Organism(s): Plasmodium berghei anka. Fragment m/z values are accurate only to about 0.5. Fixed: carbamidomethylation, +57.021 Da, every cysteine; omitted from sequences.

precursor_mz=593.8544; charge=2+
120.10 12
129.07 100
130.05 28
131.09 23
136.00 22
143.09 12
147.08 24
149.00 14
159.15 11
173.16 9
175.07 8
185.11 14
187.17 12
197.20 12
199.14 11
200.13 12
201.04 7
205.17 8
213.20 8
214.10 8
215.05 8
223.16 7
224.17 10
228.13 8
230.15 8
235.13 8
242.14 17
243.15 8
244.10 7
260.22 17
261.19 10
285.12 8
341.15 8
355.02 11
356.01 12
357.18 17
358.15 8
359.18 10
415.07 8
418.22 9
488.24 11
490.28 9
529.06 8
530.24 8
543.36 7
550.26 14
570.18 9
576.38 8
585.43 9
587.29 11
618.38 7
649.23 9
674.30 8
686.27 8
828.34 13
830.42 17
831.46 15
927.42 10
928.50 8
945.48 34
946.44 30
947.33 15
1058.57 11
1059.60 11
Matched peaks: 129.07 y1-18; 147.08 y1; 224.17 b2-18; 242.14 b2; 260.22 y2; 285.12 y5-18^2+; 341.15 y3-18 or b7-18^2+; 357.18 b3; 359.18 y3; 488.24 y4; 587.29 y5; 674.30 y6; 828.34 b8; 830.42 y8; 927.42 b9; 945.48 y9; 1058.57 y10
Top hit: KLN(deam)GVSVEVIK
Confidence: 99%
Modifications: deamidation on N3
Mass error: -2.2 ppm
Explained intensity: 39%
Bond coverage: 9 of 10
Observed mass: 1185.694 Da
Order taken from the database: G4-V5